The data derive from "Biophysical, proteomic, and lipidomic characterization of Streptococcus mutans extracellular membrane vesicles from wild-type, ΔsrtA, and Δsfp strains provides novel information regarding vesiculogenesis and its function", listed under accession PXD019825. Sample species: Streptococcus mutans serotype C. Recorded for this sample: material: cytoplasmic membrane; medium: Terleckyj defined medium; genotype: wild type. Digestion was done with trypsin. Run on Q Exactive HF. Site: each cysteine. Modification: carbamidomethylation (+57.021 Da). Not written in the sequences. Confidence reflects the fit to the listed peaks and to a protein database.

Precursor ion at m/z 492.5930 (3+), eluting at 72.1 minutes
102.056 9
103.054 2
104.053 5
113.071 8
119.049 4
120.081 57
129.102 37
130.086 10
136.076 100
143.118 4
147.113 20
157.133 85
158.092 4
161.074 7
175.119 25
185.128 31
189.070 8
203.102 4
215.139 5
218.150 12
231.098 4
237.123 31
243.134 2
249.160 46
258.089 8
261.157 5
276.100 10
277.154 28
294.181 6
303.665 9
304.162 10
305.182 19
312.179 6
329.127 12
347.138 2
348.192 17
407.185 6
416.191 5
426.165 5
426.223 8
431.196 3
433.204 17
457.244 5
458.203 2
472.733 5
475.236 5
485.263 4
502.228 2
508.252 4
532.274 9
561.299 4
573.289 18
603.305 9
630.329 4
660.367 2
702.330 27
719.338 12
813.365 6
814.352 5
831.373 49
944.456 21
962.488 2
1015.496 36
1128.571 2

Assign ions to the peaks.
y1 +R at 175.12 | y2 +H at 312.18 | y3 +N at 426.22 | y4 +F at 573.29 | y5 +E at 702.33 | y6 +E at 831.37 | y6^2+ at 416.19 | y7 +I at 944.46 | y7^2+ at 472.73 | y8 +A at 1015.50 | y8^2+ at 508.25 | y9 +L at 1128.57 | b2 +AL at 185.13 | b3 +Y at 348.19 | y1-NH3 at 158.09 | y6-H2O at 813.37 | y6-NH3 at 814.35 | y6-H2O^2+ at 407.19 | a2 at 157.13 | IE-CO internal at 215.14 | IE internal at 243.13 | LY-CO internal at 249.16 | LY internal at 277.15 | Imm-E at 102.06 | Imm-F at 120.08 | Imm-Y at 136.08

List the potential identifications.
ALYLAIEEFNHR (confidence 0.99)